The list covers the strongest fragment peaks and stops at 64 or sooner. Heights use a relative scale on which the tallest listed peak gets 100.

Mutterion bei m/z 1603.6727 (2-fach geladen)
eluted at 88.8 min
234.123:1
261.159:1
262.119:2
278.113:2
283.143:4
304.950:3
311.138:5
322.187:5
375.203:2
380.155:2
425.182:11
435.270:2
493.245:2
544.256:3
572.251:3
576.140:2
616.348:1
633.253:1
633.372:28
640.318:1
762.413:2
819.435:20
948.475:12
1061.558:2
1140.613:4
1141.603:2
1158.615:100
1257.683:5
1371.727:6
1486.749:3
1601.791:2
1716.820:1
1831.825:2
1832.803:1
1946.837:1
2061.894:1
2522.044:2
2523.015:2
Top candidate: FYNFLDDDDDDDDDDNVPIEGEPTLFR
Assignment confidence: 99%
Alternative assignments: none found
Error: +4.6 ppm
Bond coverage: 19 of 26
Protein: Actin-modulator (DPMN_004108, A0A9D4RVD9)
Order not fixed by the main ion series: F1-Y2, L5-D9, P23-T24, F26-R27
Annotated peaks: y2 at 322.187 | y3 at 435.270 | y5 at 633.372 | y6 at 762.413 | y7 at 819.435 | y8 at 948.475 | y9 at 1061.558 | y10 at 1158.615 | y11 at 1257.683 | y12 at 1371.727 | y13 at 1486.749 | y14 at 1601.791 | y15 at 1716.820 | y16 at 1831.825 | y17 at 1946.837 | y18 at 2061.894 | b2 at 311.138 | b3 at 425.182 | b4 at 572.251 | y5-NH3 at 616.348 | y10-H2O at 1140.613 | y10-NH3 at 1141.603 | a2 at 283.143 | a4 at 544.256 | internal-NF-CO at 234.123 | internal-FL at 261.159 | internal-NF at 262.119 | internal-YN at 278.113 | internal-NFL at 375.203

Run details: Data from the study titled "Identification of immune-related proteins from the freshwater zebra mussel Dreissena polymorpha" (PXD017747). The biological material was derived from Dreissena polymorpha. Protease used: trypsin. Instrument for these spectra: Q Exactive HF.